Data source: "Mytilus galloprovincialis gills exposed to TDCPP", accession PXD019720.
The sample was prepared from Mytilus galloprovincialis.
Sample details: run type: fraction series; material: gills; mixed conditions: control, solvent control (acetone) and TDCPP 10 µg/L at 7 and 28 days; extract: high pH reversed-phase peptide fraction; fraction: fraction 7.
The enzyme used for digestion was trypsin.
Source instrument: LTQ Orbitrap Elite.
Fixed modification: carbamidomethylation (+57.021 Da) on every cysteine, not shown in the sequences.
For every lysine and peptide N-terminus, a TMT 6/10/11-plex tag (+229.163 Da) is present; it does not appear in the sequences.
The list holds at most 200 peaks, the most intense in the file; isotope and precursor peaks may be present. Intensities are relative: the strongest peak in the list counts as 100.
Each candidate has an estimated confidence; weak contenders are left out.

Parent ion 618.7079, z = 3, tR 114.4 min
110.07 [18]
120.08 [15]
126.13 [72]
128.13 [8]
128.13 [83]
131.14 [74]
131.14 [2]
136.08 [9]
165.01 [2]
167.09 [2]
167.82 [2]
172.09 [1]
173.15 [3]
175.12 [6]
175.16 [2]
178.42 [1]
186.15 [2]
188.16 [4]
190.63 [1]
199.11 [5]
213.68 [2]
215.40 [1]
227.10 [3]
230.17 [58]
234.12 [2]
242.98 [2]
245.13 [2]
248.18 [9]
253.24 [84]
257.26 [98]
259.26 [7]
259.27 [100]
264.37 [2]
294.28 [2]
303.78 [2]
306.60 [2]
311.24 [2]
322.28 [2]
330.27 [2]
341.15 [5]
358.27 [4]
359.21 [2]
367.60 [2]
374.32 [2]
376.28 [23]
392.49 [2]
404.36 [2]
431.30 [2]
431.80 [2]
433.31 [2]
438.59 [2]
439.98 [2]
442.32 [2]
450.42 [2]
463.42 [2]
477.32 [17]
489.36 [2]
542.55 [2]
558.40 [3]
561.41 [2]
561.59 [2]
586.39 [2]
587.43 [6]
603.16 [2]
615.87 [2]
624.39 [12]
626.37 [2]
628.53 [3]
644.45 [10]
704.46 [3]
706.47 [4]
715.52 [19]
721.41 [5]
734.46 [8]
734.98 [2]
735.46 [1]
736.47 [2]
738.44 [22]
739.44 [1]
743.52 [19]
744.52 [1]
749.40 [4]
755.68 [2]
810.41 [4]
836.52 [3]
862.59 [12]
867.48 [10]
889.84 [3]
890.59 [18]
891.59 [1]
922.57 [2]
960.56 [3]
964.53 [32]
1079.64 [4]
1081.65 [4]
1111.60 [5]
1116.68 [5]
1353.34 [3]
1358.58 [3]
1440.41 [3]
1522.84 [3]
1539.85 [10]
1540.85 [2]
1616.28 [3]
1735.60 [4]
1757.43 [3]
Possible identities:
* KGVFPENFTK: secure
Modifications: only the fixed ones
Elemental formula: C79[13C]12H143N16[15N]3O21
Theoretical neutral mass: 1853.1020 Da
Matched intensity: 52%
Cleavages seen: 9 of 9
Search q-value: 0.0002
Protein: Amphiphysin (MGAL_10B030409, A0A8B6E4C0)
Residues the ladder does not order: none
Peak labels:
| m/z | ion |
|---|---|
| 376.28 | y1 |
| 477.32 | y2 |
| 624.39 | y3 |
| 738.44 | y4 |
| 867.48 | y5 |
| 964.53 | y6 |
| 1111.60 | y7 |
| 587.43 | b1 |
| 644.45 | b2 |
| 743.52 | b3 |
| 890.59 | b4 |
| 1116.68 | b6 |
| 615.87 | b7^2+ |
| 358.27 | y1-18 |
| 721.41 | y4-17 |
| 715.52 | a3 |
| 862.59 | a4 |
| 341.15 | PEN internal |
| 120.08 | imm(F) |
| 230.17 | intact tag |
| 126.13 | tag reporter |
| 128.13 | tag reporter |
| 128.13 | tag reporter |
| 131.14 | tag reporter |
| 131.14 | tag reporter |
| 739.44 | y4 13C |
| 744.52 | b3 13C |
| 891.59 | b4 13C |